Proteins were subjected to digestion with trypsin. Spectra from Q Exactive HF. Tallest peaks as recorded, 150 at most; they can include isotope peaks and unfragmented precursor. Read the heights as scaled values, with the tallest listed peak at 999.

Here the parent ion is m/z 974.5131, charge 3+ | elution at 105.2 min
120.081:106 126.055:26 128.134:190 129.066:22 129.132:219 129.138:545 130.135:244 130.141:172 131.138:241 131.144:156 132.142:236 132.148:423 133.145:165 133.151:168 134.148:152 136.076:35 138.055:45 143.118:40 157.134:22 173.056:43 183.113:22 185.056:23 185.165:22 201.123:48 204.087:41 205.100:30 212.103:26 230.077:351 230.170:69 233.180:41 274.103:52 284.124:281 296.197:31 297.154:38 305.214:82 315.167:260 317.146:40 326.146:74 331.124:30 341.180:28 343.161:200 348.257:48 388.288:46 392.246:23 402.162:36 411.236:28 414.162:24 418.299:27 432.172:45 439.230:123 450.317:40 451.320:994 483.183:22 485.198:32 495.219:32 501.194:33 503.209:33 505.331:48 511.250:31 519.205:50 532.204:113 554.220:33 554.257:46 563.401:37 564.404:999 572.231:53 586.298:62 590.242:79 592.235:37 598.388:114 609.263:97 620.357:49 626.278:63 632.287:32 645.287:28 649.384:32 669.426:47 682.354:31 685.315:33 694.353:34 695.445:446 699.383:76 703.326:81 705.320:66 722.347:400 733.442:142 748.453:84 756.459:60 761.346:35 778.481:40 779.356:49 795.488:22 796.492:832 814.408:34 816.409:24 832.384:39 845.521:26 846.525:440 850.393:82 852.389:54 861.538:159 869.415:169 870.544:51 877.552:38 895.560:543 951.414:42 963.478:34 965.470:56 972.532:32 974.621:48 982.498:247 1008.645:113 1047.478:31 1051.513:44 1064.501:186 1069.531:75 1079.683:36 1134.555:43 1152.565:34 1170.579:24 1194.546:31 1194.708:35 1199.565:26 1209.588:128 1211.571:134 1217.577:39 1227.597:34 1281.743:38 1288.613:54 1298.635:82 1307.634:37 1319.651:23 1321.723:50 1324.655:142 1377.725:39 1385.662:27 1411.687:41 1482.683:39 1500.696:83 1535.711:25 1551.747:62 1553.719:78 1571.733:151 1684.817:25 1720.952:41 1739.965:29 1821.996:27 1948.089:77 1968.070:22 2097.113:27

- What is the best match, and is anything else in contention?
  DGGIPADPNNIFLSTGASDAIVTMLK(tmtpro), 0.99

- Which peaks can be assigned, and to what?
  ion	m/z
imm. F	120.08
reporter ion	128.13
internal-GA	129.07
reporter ion	129.13
reporter ion	129.14
reporter ion	130.14
reporter ion	130.14
reporter ion	131.14
reporter ion	131.14
reporter ion	132.14
reporter ion	132.15
reporter ion	133.15
reporter ion	133.15
reporter ion	134.15
b2	173.06
internal-LS-H2O	183.11
internal-LS	201.12
internal-PN	212.10
b3	230.08
internal-ASD	274.10
internal-PAD	284.12
tag ion	305.21
a4	315.17
internal-STGA	317.15
internal-PNN	326.15
internal-GASD	331.12
b4	343.16
internal-PNNI	439.23
y1	451.32
internal-PADPN	495.22
b6	511.25
y2	564.40
internal-PNNIF	586.30
internal-PADPNN	609.26
b7	626.28
y3	695.45
internal-PNNIFL	699.38
b8-H2O	705.32
y4-H2O	778.48
y4	796.49
y5-H2O	877.55
y5	895.56
b10	951.41
y6	1008.65
b11-NH3	1047.48
b11	1064.50
y7	1079.68
b12-NH3	1194.55
y8	1194.71
b12	1211.57
y9	1281.74
b13-NH3	1307.63
b13	1324.66
b14	1411.69
b16-H2O	1551.75

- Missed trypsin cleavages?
  No missed sites.

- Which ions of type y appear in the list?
  y1, y2, y3, y4, y5, y6, y7, y8 and y9.

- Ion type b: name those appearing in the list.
  b2, b3, b4, b6, b7, b10, b11, b12, b13 and b14.

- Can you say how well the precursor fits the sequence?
  Compared with the calculated m/z (974.5132), the error amounts to -0.1 ppm.